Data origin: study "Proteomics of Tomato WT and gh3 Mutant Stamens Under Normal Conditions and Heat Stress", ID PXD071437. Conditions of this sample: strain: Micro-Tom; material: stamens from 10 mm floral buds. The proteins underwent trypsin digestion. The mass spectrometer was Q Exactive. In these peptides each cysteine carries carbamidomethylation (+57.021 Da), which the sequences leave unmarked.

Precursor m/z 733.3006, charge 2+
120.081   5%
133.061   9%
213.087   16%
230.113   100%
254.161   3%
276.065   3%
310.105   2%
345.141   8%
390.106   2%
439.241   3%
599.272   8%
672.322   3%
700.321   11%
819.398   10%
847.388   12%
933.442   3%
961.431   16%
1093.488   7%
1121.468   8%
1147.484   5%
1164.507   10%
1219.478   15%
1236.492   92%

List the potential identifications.
RPNACTFNCDPN (confident, 99%)

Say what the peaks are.
y2 = 230.113, b10 = 1236.492, b8 = 961.431, y2-NH3 = 213.087, b7 = 847.388, b6 = 700.321, a7 = 819.398, y1 = 133.061, y3 = 345.141, b9 = 1121.468, b5 = 599.272, F immonium = 120.081, b2 = 254.161, b4 = 439.241, a8 = 933.442, internal CD = 276.065, a6 = 672.322, internal NCD = 390.106

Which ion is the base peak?
The peak at m/z 230.113 is the ion y2, which here means the last 2 residues (PN), charge 1+.